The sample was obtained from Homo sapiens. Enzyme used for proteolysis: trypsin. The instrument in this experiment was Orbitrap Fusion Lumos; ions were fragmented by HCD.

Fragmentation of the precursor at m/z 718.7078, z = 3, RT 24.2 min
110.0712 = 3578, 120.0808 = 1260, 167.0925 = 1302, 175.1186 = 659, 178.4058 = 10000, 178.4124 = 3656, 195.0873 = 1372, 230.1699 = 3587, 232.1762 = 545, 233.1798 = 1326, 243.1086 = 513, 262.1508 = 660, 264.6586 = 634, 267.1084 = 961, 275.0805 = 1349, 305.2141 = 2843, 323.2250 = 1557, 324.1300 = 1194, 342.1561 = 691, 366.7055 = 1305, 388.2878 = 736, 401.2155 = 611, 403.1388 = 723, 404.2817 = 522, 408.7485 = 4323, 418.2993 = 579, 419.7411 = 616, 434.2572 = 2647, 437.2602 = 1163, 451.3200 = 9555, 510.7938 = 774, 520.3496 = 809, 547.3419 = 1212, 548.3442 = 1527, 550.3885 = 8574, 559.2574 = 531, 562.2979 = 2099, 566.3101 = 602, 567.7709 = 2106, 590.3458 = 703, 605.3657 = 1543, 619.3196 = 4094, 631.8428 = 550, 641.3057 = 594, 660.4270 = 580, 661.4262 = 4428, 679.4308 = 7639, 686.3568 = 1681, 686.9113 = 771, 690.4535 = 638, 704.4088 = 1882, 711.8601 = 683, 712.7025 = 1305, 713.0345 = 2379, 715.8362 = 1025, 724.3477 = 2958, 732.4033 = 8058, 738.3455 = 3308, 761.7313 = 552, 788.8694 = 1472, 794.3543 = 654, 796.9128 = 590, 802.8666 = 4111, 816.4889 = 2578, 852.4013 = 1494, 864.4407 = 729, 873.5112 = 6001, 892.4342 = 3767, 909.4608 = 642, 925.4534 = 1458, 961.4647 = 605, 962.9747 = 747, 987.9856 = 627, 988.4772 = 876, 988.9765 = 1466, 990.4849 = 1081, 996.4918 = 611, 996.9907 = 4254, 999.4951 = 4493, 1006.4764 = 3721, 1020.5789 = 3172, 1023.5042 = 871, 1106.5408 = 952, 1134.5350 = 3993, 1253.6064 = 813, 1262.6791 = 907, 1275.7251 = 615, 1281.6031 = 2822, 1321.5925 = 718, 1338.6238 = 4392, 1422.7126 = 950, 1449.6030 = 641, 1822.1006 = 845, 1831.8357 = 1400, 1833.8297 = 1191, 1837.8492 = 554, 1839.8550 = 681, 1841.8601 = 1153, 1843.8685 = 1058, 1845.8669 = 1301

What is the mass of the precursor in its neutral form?
From (m/z − 1.00728) × 3 we get 2153.102 Da.

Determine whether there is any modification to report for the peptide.
Yep: a TMTpro tag on the N-terminus, carbamidomethylation on C2, carbamidomethylation on C5 and a TMTpro tag on K13.

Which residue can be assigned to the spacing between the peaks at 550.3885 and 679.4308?
Delta = 129.0423; match: glutamate (E) (residue mass 129.0426).

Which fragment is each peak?
451.32 y1 +K(+304.21) | 550.39 y2 +V | 679.43 y3 +E | 816.49 y4 +H | 408.75 y4++ | 873.51 y5 +G | 437.26 y5++ | 1020.58 y6 +F | 510.79 y6++ | 1262.68 y8 +NQ | 631.84 y8++ | 1422.71 y9 +C(+57.02) | 711.86 y9++ | 796.91 y11++ +GL | 562.30 b2 +(+304.21)-PC(+57.02) | 619.32 b3 +G | 732.40 b4 +L | 892.43 b5 +C(+57.02) | 1006.48 b6 +N | 1134.54 b7 +Q | 1281.60 b8 +F | 1338.62 b9 +G | 738.35 b10++ +H | 802.87 b11++ +E | 852.40 b12++ +V | 661.43 y3-H2O | 566.31 y7-NH3++ | 1321.59 b9-NH3 | 794.35 b11-NH3++ | 704.41 a4 | 864.44 a5 | 1106.54 a7 | 1253.61 a8 | 712.70 precursor-H2O+++ | 713.03 precursor-NH3+++ | 167.09 int(GH-CO) | 195.09 int(GH) | 243.11 int(NQ) | 267.11 int(HE) | 275.08 int(C(+57.02)N) | 324.13 int(GHE) | 342.16 int(FGH) | 403.14 int(C(+57.02)NQ) | 110.07 immonium H | 120.08 immonium F | 305.21 whole tag

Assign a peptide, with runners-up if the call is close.
(+304.21)-PC(+57.02)GLC(+57.02)NQFGHEVK(+304.21) - 99%